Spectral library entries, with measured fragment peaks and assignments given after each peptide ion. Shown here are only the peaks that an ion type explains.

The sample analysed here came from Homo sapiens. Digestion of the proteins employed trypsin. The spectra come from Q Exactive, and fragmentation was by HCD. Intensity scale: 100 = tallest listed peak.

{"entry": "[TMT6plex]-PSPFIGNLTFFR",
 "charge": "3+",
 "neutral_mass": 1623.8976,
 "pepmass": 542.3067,
 "peaks": {"120.0811": [32, "immonium F"], "158.0927": [6, "y1-NH3"], "171.1132": [2, "IG internal"], "172.0717": [9, "GN internal"], "175.1191": [25, "y1"], "197.1288": [1, "LT-H2O internal"], "200.1396": [3, "NL-CO internal"], "215.1393": [1, "LT internal"], "217.1340": [3, "PF-CO internal"], "221.1286": [10, "TF-CO internal"], "228.1343": [3, "NL internal"], "230.1704": [29, "intact tag"], "245.1278": [1, "PF internal"], "249.1234": [7, "TF internal"], "267.1492": [7, "FF-CO internal"], "285.1561": [5, "IGN internal"], "295.1450": [3, "FF internal"], "305.1612": [20, "y2-NH3"], "322.1878": [9, "y2"], "327.2226": [1, "b1"], "386.2036": [3, "GNLT internal"], "386.2602": [13, "a2"], "396.2450": [28, "b2-H2O"], "414.2555": [87, "b2"], "452.2289": [8, "y3-NH3"], "469.2567": [24, "y3"], "483.3134": [3, "a3"], "493.2973": [4, "b3-H2O"], "511.3088": [3, "b3"], "553.2771": [1, "y4-NH3"], "570.3044": [39, "y4"], "630.3821": [74, "a4"], "658.3769": [100, "b4"], "665.3783": [2, "y5-H2O"], "683.3885": [13, "y5"], "743.4650": [8, "a5"], "771.4631": [8, "b5"], "780.4056": [4, "y6-NH3"], "797.4324": [10, "y6"], "828.4841": [13, "b6"], "836.4426": [2, "y7-H2O"], "837.4262": [15, "y7-NH3"], "854.4525": [35, "y7"], "914.5289": [3, "a7"], "942.5261": [10, "b7"], "950.5049": [4, "y8-NH3"], "967.5355": [6, "y8"]}}
How sure: 99%

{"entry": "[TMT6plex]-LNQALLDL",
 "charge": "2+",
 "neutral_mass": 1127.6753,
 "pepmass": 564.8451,
 "peaks": {"132.1019": [9, "y1"], "199.1807": [6, "LL-CO internal"], "227.1754": [2, "LL internal"], "229.1183": [12, "y2-H2O"], "230.1702": [13, "intact tag"], "243.1090": [2, "NQ internal"], "247.1287": [14, "y2"], "315.2595": [6, "a1"], "342.2026": [3, "y3-H2O"], "343.2544": [15, "b1"], "429.3033": [3, "a2"], "457.2973": [25, "b2"], "557.3612": [18, "a3"], "585.3561": [83, "b3"], "628.3981": [23, "a4"], "639.3652": [4, "b4-NH3"], "656.3931": [100, "b4"], "741.4821": [10, "a5"], "752.4501": [3, "b5-NH3"], "769.4775": [39, "b5"], "882.5639": [2, "b6"], "997.5900": [4, "b7"]}}
How sure: 99%